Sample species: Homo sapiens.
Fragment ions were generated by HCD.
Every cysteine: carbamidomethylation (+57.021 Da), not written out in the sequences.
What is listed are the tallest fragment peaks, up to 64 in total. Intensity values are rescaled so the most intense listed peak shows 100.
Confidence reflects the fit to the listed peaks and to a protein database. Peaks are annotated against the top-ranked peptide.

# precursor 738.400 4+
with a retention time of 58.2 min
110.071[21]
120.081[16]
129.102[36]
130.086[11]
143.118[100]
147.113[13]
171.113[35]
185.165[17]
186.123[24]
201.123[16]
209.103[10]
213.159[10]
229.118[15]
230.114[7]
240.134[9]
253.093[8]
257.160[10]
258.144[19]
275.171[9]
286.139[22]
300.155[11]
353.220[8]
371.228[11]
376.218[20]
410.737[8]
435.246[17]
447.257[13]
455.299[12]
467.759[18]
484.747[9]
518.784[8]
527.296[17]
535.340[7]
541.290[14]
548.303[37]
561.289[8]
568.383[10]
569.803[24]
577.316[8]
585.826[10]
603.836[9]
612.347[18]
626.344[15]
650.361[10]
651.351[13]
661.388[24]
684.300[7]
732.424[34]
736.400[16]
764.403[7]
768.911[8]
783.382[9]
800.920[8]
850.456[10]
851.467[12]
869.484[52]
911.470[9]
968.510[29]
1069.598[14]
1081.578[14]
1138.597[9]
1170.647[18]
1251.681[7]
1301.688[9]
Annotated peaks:
147.113 y(1) +K
275.171 y(2) +Q
376.218 y(3) +T
447.257 y(4) +A
548.303 y(5) +T
661.388 y(6) +I
732.424 y(7) +A
869.484 y(8) +H
435.246 y(8) 2+
1069.598 y(10) +TV
1170.647 y(11) +T
585.826 y(11) 2+
1301.688 y(12) +M
651.351 y(12) 2+
736.400 y(14) 2+ +GL
800.920 y(15) 2+ +E
850.456 y(16) 2+ +V
455.299 b(4)
568.383 b(5) +I
353.220 b(6) 2+ +H
410.737 b(7) 2+ +D
467.759 b(8) 2+ +N
1081.578 b(9) +F
541.290 b(9) 2+
1138.597 b(10) +G
569.803 b(10) 2+
1251.681 b(11) +I
626.344 b(11) 2+
768.911 b(14) 2+ +VEG
130.086 y(1)-NH3
257.160 y(2)-H2O
258.144 y(2)-NH3
851.467 y(8)-H2O
577.316 y(11)-NH3 2+
561.289 b(10)-NH3 2+
129.102 a(1)
143.118 internal-GI-CO
171.113 internal-GI
185.165 internal-VI-CO
201.123 internal-TV
209.103 internal-HA
213.159 internal-VI
229.118 internal-VE
230.114 internal-TQ
253.093 internal-HD
286.139 internal-VEG
300.155 internal-EGL
110.071 immonium H
120.081 immonium F
ID: [+43.0058]-LAKVIHDNFGIVEGLMTTVHAITATQK
Probability: 99%
Lower-ranked matches: none
Modifications: carbamylation on the N-terminus
Elemental formula: C131H216N36O39S
Theoretical neutral mass: 2949.5746 Da
Matched intensity: 82%
Bonds covered: 22 of 26
From protein: Glyceraldehyde-3-phosphate dehydrogenase (GAPDH, P04406)
Position in protein: 160-186
Order not shown by the fragments: L1-V4, T18-V19